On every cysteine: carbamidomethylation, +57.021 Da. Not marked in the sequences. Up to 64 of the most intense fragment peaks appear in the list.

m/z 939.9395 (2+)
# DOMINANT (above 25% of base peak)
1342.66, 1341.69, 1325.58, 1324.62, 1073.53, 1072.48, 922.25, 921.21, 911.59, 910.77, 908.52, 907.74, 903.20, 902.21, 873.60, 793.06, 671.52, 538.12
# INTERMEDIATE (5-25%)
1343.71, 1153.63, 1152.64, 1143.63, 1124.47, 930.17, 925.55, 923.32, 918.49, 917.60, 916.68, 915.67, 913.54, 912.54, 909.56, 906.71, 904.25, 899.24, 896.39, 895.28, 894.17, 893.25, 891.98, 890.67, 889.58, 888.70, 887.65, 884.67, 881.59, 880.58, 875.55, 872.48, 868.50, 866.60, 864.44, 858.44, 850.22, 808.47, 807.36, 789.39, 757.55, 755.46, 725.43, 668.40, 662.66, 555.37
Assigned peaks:
1341.69  y13
1342.66  y13 iso1
793.06  y16++
1072.48  y10
671.52  y13++
538.12  b5
1073.53  y10 iso1
1143.63  y11
755.46  y7
807.36  b8
868.50  y8
668.40  y6
858.44  y17++
1124.47  b11
757.55  y15++
864.44  b9
789.39  b8-H2O
Top candidate: YMAGDPTAGM(ox)LSGGFLFK (99%)
Elemental formula: C85H127N19O25S2; Theoretical neutral mass: 1877.8692 Da; Error: -2.5 ppm; Intensity explained: 33%; Cleavages seen: 10 of 17; Neutral mass: 1877.864 Da; Residues the ladder does not order: G4-D5, P6-T7, G13-K18

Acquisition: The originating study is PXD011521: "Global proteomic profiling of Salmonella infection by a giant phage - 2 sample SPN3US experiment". Enzyme used for proteolysis: trypsin. Spectrometer: LTQ Orbitrap Velos. Fragment m/z values are accurate only to about 0.5.